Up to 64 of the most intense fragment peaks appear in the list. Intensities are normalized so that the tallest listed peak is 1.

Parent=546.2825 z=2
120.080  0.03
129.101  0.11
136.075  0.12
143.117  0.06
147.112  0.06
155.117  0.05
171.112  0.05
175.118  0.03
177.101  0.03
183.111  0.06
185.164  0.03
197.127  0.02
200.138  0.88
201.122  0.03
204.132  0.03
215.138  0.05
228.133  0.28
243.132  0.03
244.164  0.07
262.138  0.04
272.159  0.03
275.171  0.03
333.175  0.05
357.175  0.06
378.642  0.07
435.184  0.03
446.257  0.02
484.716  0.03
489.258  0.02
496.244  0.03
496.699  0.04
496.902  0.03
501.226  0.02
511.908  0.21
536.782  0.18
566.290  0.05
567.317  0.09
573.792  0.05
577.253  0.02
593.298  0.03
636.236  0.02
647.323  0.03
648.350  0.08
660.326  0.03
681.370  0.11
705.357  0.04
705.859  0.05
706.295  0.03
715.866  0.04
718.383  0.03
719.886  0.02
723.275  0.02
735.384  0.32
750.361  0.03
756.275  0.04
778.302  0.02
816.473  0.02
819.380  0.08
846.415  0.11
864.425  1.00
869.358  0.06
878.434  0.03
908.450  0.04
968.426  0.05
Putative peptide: [Carbamidomethyl]-GLESTTLADK [80%]
Fragment matches: 129.10 [y1-H2O], 147.11 [y1], 197.13 [int(TL-H2O)], 200.14 [a2], 215.14 [int(TL)], 228.13 [b2], 243.13 [int(LE)], 262.14 [y2], 333.18 [y3], 357.18 [b3], 446.26 [y4], 489.26 [y9++], 648.35 [y6], 735.38 [y7], 846.42 [y8-H2O], 864.43 [y8]

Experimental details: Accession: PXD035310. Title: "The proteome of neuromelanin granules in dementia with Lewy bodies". In terms of species, the sample is from Homo sapiens. Cleavage enzyme: trypsin. Instrument: Orbitrap Fusion Lumos (fragmentation by HCD).